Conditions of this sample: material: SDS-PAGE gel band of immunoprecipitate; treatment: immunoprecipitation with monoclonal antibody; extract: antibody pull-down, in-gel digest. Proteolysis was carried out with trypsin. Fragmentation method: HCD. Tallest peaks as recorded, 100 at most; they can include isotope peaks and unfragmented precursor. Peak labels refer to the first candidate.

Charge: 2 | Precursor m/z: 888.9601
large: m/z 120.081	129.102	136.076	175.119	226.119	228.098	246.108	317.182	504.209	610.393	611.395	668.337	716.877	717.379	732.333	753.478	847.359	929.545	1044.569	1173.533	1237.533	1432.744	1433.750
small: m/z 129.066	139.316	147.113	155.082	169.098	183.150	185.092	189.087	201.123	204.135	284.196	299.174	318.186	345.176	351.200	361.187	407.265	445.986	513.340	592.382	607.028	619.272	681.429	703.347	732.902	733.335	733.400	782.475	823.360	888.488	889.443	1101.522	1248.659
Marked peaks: 147.113 y1+ +K; 204.135 y2+ +G; 513.340 y5+ +PVL; 610.393 y6+ +P; 681.429 y7+ +A; 782.475 y8+ +T; 929.545 y9+ +F; 1044.569 y10+ +N(deam); 1248.659 y12+ +GF; 1432.744 y14+ +PS; 716.877 y14++; 189.087 b2+ +TS; 246.108 b3+ +G; 345.176 b4+ +V; 129.102 y1-H2O+; 228.098 b3-H2O+; 317.182 a4+; 169.098 int AP; 185.092 int PS; 407.265 int PPVL; 504.209 int PSGFN(deam); 120.081 Imm-F; 318.186 a4+ iso1; 611.395 y6+ iso1; 717.379 y14++ iso1; 1433.750 y14+ iso1
Peptide call: TSGVPSGFN(deam)FTAPPVLGK - 99%
Formula: C82H125N19O25; Monoisotopic mass: 1775.9094 Da; Precursor mass error: -2.1 ppm; Intensity explained: 65%; Bonds covered: 12 of 17; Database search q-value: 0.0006; Protein match: Nuclear pore complex protein Nup214 (NUP214, P35658); Protein positions: 1365-1382; Species: Homo sapiens; Observed mass: 1775.906 Da; Stretches of unproven order: T1-S2, P5-S6, G7-F8, P14-L16